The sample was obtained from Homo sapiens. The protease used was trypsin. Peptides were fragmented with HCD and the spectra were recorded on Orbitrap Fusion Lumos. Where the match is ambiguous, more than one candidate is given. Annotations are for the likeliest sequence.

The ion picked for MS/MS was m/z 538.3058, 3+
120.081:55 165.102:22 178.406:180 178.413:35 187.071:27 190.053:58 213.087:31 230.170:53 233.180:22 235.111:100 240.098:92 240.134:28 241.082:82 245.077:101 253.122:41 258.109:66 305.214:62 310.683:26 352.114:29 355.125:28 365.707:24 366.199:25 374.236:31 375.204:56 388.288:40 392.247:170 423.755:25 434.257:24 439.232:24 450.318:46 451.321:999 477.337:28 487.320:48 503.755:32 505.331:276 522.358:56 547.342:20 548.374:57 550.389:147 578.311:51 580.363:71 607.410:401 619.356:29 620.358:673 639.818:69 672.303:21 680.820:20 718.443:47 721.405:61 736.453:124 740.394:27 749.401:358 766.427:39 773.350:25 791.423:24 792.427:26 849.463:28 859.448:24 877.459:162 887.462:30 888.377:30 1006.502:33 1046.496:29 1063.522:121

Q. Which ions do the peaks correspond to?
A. 187.071 = int. EG, 240.098 = int. EQ-H2O, 245.077 = int. DE, 258.109 = int. EQ, 305.214 = whole tag, 392.247 = b1+, 423.755 = y5-H2O++, 451.321 = y1+, 477.337 = a2+, 487.320 = b2-H2O+, 505.331 = b2+, 550.389 = y2+, 607.410 = y3+, 620.358 = b3+, 718.443 = y4-H2O+, 721.405 = a4+, 736.453 = y4+, 749.401 = b4+, 849.463 = a5+, 859.448 = b5-H2O+, 877.459 = b5+, 1006.502 = b6+, 1046.496 = b7-NH3+, 1063.522 = b7+

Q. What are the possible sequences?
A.
  (+304.21)-SLDEQEGVK(+304.21) | confident